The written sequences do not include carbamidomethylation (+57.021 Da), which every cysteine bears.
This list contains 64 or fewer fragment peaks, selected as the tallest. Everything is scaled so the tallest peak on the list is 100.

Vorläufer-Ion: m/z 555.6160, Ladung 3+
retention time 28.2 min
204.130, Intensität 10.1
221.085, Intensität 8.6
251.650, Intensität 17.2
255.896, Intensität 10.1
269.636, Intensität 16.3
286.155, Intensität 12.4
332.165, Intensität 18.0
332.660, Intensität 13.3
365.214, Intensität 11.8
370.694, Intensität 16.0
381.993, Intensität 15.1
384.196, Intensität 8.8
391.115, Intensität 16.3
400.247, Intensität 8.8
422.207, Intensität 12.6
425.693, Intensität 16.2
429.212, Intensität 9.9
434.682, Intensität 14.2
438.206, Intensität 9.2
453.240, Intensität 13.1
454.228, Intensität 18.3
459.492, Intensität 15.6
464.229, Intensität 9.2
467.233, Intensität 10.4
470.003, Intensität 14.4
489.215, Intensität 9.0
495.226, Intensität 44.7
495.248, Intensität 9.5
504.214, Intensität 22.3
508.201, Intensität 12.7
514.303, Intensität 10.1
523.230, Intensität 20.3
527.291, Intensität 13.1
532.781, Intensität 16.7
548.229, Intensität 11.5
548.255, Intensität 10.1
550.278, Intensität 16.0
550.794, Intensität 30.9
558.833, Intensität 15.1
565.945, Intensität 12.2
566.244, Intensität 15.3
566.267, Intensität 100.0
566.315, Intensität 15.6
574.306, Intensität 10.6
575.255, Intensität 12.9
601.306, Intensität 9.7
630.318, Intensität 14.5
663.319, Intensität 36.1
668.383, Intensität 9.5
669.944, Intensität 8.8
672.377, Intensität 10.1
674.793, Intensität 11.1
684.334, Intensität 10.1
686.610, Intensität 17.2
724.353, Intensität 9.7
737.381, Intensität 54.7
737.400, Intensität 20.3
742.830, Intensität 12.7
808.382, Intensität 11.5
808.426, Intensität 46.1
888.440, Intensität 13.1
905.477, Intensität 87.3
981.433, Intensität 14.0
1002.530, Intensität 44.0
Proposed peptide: AASHQAPPPAGFDLTGK, 0.90
Mods: none; Monoisotopic mass: 1663.8318 Da; Precursor error: -3.4 ppm; Matched intensity: 42%; Bonds covered: 7 of 16; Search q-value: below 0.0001; From protein: Uncharacterized protein (CCNA_03673, A0A0H3CFL5); Residues: 72-88; Taxon: Caulobacter vibrioides; Observed mass: 1663.826 Da; Order not fixed by the main ion series: A1-Q5, G11-T15, G16-K17
Fragment ions: 566.267 -> b6, 905.477 -> y9, 737.381 -> y7, 808.426 -> y8, 495.226 -> b5, 1002.530 -> y10, 663.319 -> b7, 332.165 -> b7++, 453.240 -> y9++, 888.440 -> y9-NH3, 467.233 -> a5, 204.130 -> y2, 548.255 -> b6-H2O, 429.212 -> b9++

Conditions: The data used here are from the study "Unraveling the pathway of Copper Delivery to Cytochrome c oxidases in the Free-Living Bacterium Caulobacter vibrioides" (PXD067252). The sample was prepared from Caulobacter vibrioides NA1000. The sample: strain: NA1000; material: whole cells. Protease: trypsin. Which instrument? timsTOF Pro.